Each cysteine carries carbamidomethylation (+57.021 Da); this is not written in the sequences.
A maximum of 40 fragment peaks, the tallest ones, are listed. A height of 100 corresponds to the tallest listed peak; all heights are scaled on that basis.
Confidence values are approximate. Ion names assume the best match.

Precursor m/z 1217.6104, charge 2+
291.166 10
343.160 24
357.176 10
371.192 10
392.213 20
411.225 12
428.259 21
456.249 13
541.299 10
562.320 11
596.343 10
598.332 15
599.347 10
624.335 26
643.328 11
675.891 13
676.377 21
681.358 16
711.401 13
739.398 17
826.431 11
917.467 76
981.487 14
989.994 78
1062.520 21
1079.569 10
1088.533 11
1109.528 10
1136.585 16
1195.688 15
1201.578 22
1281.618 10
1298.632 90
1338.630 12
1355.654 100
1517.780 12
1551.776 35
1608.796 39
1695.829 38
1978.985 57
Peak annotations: no assignments
Peptide: not identified
Observed mass: 2433.206 Da

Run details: The biological source of the sample is Homo sapiens. The proteins underwent trypsin digestion. Mass spectrometer: Q Exactive.